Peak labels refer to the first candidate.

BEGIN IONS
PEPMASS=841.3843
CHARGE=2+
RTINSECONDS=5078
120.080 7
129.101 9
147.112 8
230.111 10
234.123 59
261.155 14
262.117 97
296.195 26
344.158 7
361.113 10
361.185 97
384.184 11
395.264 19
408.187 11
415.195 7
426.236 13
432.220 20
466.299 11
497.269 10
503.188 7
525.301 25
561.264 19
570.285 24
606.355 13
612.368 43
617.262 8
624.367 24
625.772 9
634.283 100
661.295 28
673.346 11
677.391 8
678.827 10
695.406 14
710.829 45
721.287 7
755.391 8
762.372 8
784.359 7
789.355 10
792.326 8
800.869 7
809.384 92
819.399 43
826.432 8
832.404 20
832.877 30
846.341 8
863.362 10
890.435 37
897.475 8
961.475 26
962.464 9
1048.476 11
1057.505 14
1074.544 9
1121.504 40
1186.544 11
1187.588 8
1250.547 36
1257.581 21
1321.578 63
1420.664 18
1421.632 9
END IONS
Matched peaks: 634.28 = y5; 361.19 = b3; 262.12 = b2; 809.38 = precursor-CH4SO++; 1321.58 = y12; 234.12 = a2; 710.83 = y13++; 819.40 = y7; 1121.50 = y10; 890.44 = y8; 1250.55 = y11; 832.88 = precursor-NH3++; 661.30 = y12++; 961.48 = y9; 570.29 = y5-CH4SO; 1257.58 = y12-CH4SO; 432.22 = b4; 561.26 = b5; 1420.66 = y13; 1057.51 = y10-CH4SO; 261.16 = y2; 1048.48 = b10; 408.19 = y3; 1186.54 = y11-CH4SO; 863.36 = b8; 361.11 = int AEC[Carbamidomethyl]; 678.83 = y13-CH4SO++; 625.77 = y11++; 1421.63 = b13; 129.10 = y1-H2O; 762.37 = y6; 792.33 = b7; 846.34 = b8-NH3; 147.11 = y1; 617.26 = y5-NH3; 826.43 = y8-CH4SO; 897.48 = y9-CH4SO; 415.20 = b4-NH3; 344.16 = b3-NH3; 784.36 = y14++; 721.29 = b6; 120.08 = immonium F
Best match: NFVAEC[Carbamidomethyl]AAGKPEM[Oxidation]NK (prob. 0.99)
Intensity explained: 78%
Bonds covered: 13 of 14
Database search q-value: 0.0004
Observed mass: 1680.754 Da

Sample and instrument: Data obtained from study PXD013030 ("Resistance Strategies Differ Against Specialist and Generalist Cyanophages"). Sample conditions: organism: Synechococcus; treatment: cyanophage infection. Digested with trypsin. Mass spectrometer Q Exactive, fragmentation HCD.